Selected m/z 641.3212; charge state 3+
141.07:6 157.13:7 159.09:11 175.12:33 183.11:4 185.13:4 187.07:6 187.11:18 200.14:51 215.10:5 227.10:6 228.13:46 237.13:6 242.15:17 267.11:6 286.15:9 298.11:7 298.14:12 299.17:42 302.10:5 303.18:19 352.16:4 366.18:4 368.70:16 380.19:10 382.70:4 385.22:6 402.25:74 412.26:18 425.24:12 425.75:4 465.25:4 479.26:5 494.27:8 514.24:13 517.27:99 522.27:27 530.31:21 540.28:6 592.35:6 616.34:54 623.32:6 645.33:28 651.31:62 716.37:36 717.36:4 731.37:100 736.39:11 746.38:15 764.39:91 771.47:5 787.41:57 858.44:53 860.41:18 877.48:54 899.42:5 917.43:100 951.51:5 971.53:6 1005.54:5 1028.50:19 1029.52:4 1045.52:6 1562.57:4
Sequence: GDIVHELLQGEDVDVQR
Conf.: 90%
Alternative assignments: none found
Mods: none
Chemical formula: C81H132N24O30
Share of listed intensity explained: 75%
Bond coverage: 12 of 16
Observed mass: 1920.942 Da
Peptide ends: one end was not made by the enzyme
Residues the ladder does not order: G1-H5
Peak annotations:
  917.43 y8
  731.37 y6
  517.27 y4
  764.39 b7
  402.25 y3
  651.31 b6
  616.34 y5
  877.48 b8
  200.14 int(VQ-CO)
  228.13 int(VQ)
  299.17 int(LQG)
  175.12 y1
  522.27 b5
  303.18 y2
  412.26 int(LLQG)
  860.41 y7
  187.11 int(DV-CO)
  242.15 int(LQ)
  746.38 b7-H2O
  514.24 y9-H2O^2+
  736.39 a7
  380.19 int(HEL)
  286.15 y2-NH3
  494.27 b9-H2O^2+
  385.22 y3-NH3
  267.11 int(HE)
  187.07 int(GE)
  237.13 int(VH)
  479.26 int(IVHE)
  1005.54 b9
  215.10 int(DV)
  302.10 int(GED)
  899.42 y8-H2O
  366.18 int(VHE)
  465.25 int(DIVH)
  382.70 b7^2+

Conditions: In terms of species, the sample is from Verticillium dahliae JR2. The protein sample was treated with trypsin for digestion. What were the spectra measured on? Q Exactive HF. Fragment m/z values are singly charged equivalents where a charge could be assigned, and as recorded otherwise.